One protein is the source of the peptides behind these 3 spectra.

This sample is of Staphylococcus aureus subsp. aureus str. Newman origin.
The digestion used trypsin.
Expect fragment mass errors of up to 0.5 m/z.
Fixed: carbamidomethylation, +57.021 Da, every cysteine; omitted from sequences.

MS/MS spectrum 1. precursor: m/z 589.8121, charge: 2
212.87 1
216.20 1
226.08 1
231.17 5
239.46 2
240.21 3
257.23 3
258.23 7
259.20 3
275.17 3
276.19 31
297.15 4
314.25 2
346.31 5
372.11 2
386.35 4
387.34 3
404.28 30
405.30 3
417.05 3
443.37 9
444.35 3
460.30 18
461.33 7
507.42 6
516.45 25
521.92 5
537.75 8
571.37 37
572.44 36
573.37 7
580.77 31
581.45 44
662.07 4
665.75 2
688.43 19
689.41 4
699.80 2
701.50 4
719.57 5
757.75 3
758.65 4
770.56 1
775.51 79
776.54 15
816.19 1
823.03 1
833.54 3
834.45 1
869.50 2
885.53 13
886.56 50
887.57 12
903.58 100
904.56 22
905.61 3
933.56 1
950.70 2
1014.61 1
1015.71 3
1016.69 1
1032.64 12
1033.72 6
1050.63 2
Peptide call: FKQSVENAQK (prob. 0.99)
Ions assigned: 257.23 is y2-H2O; 275.17 is y2; 276.19 is b2; 346.31 is y3; 386.35 is b3-H2O; 404.28 is b3; 405.30 is b3 isotope; 443.37 is y4-NH3 or y8-H2O++; 460.30 is y4; 461.33 is y4 isotope; 516.45 is y9++; 580.77 is precursor-H2O++; 688.43 is y6; 689.41 is y6 isotope; 701.50 is b6-H2O; 719.57 is b6; 775.51 is y7; 776.54 is y7 isotope; 833.54 is b7; 834.45 is b7 isotope; 885.53 is y8-H2O; 886.56 is b8-H2O; 887.57 is b8-H2O isotope; 903.58 is y8; 904.56 is b8; 905.61 is b8 isotope; 1015.71 is b9-NH3; 1016.69 is b9-NH3 isotope; 1032.64 is b9; 1033.72 is b9 isotope

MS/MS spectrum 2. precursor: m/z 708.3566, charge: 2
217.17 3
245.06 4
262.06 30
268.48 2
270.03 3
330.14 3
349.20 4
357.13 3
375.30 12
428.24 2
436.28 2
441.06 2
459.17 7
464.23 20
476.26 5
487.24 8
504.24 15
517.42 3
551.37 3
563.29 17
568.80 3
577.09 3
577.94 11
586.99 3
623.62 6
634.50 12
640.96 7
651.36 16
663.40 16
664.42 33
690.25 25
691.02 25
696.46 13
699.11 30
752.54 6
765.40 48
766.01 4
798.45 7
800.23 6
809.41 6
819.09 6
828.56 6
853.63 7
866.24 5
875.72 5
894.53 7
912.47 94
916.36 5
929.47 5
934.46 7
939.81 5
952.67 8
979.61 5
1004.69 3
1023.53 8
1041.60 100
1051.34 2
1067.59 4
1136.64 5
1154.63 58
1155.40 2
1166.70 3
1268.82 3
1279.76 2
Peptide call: FNIEFTTVDTTK (prob. 0.99)
Ions assigned: 245.06 is b2-NH3; 262.06 is b2; 349.20 is y3; 357.13 is b3-H2O; 375.30 is b3; 464.23 is y4; 476.26 is a4; 487.24 is b4-NH3; 504.24 is b4; 563.29 is y5; 577.94 is y10++; 651.36 is b5; 664.42 is y6; 699.11 is precursor-H2O++; 752.54 is b6; 765.40 is y7; 894.53 is y8-H2O; 912.47 is y8; 934.46 is b8-H2O; 1023.53 is y9-H2O; 1041.60 is y9; 1067.59 is b9; 1136.64 is y10-H2O; 1154.63 is y10; 1268.82 is y11

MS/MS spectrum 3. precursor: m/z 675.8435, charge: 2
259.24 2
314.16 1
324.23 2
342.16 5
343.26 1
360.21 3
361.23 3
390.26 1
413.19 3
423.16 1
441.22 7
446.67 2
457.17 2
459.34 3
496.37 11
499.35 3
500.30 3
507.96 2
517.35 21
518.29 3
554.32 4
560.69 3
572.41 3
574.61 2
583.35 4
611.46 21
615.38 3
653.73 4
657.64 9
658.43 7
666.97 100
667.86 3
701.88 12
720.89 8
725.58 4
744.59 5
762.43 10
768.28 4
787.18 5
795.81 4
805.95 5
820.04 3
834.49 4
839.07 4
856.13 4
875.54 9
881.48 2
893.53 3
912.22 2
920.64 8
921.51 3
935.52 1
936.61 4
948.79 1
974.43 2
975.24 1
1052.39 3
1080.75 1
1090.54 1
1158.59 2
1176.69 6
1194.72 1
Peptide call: ETEVIFDWRR (prob. 0.99)
Ions assigned: 342.16 is b3-H2O; 360.21 is b3; 441.22 is b4-H2O; 459.34 is b4; 496.37 is y7++; 499.35 is y3-H2O; 500.30 is y3-NH3; 517.35 is y3; 518.29 is y3 isotope; 554.32 is b5-H2O; 572.41 is b5; 611.46 is y9++; 615.38 is y4-NH3; 666.97 is precursor-H2O++; 762.43 is y5-NH3; 834.49 is b7; 875.54 is y6-NH3; 1176.69 is b9

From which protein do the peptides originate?
cysteine-S-conjugate beta-lyase (NWMN_0350, A0A0H3K6W7).

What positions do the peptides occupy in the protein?
ETEVIFDWRR (6-15), FNIEFTTVDTTK (113-124), FKQSVENAQK (250-259).

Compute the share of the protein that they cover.
Coverage: 32 of 386 residues, 8%.